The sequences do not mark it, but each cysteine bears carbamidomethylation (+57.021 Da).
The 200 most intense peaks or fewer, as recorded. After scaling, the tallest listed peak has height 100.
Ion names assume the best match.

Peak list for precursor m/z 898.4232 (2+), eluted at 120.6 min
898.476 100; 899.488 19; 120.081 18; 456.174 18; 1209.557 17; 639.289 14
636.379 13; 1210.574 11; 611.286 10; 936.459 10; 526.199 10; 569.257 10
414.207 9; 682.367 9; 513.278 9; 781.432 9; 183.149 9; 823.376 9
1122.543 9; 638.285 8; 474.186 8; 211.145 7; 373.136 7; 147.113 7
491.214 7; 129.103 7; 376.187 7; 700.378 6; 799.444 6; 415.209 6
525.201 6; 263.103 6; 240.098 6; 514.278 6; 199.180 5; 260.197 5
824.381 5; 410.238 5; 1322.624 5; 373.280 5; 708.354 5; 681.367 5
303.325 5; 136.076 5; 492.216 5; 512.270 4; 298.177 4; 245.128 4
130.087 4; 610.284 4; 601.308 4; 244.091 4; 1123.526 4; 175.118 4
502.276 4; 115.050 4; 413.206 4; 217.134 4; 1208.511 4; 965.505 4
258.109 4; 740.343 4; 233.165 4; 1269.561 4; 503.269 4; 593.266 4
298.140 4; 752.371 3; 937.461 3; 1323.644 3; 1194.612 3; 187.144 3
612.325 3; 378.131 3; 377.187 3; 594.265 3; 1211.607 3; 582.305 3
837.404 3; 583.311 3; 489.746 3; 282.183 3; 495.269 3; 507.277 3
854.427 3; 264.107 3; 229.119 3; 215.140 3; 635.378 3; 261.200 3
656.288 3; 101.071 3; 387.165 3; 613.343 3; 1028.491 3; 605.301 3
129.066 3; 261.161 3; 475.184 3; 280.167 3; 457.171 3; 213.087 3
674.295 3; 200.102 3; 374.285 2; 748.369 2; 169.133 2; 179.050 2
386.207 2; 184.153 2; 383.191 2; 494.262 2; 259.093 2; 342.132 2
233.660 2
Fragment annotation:
* 147.113 = y1
* 507.277 = y5
* 708.354 = y7
* 823.376 = y8
* 936.459 = y9
* 1122.543 = y10
* 1209.557 = y11
* 605.301 = y11++
* 115.050 = b1
* 244.091 = b2
* 373.136 = b3
* 474.186 = b4
* 674.295 = b6
* 129.103 = y1-H2O
* 130.087 = y1-NH3
* 456.174 = b4-H2O
* 569.257 = b5-H2O
* 656.288 = b6-H2O
* 824.381 = y8 isotope
* 937.461 = y9 isotope
Plausible peptides:
* [Carbamyl]-AEETISWLDSNTTASK [90%]
Formula: C75H118N20O31; Theoretical neutral mass: 1794.8272 Da; Bonds covered: 11 of 15; Observed mass: 1794.832 Da

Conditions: Digestion enzyme: trypsin. Fragmented by HCD.